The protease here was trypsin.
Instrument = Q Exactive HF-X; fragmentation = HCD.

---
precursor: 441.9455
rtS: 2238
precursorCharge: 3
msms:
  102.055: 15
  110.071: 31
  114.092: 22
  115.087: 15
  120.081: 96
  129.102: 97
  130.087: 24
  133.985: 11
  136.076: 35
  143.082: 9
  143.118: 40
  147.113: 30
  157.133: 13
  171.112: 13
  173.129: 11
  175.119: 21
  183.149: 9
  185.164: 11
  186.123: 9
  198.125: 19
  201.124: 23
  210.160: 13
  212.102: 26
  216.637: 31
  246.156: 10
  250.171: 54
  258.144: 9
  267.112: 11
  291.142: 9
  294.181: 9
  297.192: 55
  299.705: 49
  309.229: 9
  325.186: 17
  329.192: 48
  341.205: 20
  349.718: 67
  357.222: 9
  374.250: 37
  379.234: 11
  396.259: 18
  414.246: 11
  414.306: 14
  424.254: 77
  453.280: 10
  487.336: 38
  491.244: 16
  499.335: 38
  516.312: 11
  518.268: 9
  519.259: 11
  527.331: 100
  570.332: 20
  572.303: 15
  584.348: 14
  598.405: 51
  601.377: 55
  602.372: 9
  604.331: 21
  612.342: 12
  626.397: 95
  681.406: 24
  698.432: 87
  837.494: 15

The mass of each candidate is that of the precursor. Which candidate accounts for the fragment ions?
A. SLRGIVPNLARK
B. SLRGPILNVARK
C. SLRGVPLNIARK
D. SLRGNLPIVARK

Candidate A.

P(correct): 0.99
Interpreted peaks: b5 (527.33), y1-H2O (129.10), b6 (626.40), y6 (698.43), int IVPN (424.25), y6 2+ (349.72), y5 (601.38), a6 (598.41), y4 (487.34), a5 (499.34), y3 (374.25), y1 (147.11), y6-NH3 (681.41), y1-NH3 (130.09), b2 (201.12), y6-NH3 2+ (341.21), int PNL (325.19), b8 (837.49), y5-NH3 (584.35), b4 (414.25), a2 (173.13), b3 (357.22)